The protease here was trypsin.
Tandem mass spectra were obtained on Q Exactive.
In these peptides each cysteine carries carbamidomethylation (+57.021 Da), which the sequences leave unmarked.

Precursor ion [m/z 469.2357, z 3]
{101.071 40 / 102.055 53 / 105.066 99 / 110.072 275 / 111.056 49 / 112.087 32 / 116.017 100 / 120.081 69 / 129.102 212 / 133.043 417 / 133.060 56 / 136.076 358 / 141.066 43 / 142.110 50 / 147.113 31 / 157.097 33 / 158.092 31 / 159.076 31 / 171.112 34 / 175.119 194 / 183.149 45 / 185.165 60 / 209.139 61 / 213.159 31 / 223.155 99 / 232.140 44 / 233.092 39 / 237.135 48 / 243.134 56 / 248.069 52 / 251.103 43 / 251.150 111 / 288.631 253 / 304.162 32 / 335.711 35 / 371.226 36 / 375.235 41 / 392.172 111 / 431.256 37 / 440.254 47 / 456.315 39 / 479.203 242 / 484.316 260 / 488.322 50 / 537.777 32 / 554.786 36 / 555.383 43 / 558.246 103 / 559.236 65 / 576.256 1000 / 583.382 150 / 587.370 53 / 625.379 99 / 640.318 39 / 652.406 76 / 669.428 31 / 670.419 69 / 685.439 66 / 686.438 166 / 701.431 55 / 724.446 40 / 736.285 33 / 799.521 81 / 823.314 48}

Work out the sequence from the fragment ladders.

The precursor's neutral mass is 1404.685 Da, given m/z 469.2357 and charge 3+.

y fragments, read from the C-terminus, starting with one water and one proton (19.018):
y1 175.119: +156.101 = R
y2 232.140: +57.021 = G
y3 392.172: +160.032 = C(+57.02)
y4 479.203: +87.031 = S
y5 576.256: +97.053 = P
y6 736.285: +160.029 = C(+57.02)
y7 823.314: +87.029 = S
From the end of the y ladder to the whole peptide (MH+): 582.38 = an open gap

b series, N-terminal residue first, counted from a proton (1.007):
b(n) 371.226: +370.219 = an open gap
b(n) 484.316: +113.090 = L/I
b(n) 583.382: +99.066 = V
b(n) 670.419: +87.037 = S

What the steps support is (370.219 Da)LVSCPSCGR; they leave the rest open. L stands for leucine or isoleucine, which have the same mass.

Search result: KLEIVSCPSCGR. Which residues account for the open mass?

370.219 Da is KLE, whose residues add up to 370.222.
Whole peptide: calculated 1404.685 Da, measured 1404.685.

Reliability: 99%
Fragment assignments:
  102.06 imm(E)
  112.09 imm(R-NH3)
  133.04 imm(C(cam))
  158.09 y1-NH3
  175.12 y1
  185.17 IV-CO internal
  213.16 IV internal
  232.14 y2
  243.13 LE internal
  248.07 SC internal
  288.63 y5^2
  335.71 b6^2
  371.23 b3
  392.17 y3
  456.32 a4
  479.20 y4
  484.32 b4
  555.38 a5
  558.25 y5-H2O
  559.24 y5-NH3
  576.26 y5
  583.38 b5
  652.41 b6-H2O
  670.42 b6
  736.29 y6
  823.31 y7